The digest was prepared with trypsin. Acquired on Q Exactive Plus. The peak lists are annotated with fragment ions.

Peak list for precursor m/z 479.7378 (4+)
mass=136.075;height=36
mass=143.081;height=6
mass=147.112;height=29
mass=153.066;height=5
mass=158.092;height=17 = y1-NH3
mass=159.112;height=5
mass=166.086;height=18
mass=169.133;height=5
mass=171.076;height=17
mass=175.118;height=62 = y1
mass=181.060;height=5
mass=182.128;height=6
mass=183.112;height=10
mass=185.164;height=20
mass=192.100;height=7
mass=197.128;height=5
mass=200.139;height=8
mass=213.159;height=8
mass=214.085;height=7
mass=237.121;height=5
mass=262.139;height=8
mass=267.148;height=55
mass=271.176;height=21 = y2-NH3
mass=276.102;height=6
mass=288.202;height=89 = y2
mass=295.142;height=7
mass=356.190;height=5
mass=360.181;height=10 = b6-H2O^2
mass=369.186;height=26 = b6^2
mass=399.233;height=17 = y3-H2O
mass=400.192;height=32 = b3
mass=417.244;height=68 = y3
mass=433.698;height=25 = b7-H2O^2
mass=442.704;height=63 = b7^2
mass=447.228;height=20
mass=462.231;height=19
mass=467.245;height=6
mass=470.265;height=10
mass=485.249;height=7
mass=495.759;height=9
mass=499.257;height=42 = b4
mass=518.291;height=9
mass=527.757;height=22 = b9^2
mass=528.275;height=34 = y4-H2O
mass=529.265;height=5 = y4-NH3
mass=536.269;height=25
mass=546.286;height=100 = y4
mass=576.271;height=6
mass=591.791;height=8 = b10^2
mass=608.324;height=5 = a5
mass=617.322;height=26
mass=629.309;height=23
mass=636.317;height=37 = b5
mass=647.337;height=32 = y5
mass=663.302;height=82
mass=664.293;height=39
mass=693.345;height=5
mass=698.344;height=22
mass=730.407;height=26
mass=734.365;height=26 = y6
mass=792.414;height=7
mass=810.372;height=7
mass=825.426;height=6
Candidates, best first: {"RNEVHTM[Oxidation]LGQSTEEIR": "99%"}
Modifications: oxidation on M7; Mass error: +0.2 ppm; Measured neutral mass: 1914.922 Da; Peptide ends: one end was not made by the enzyme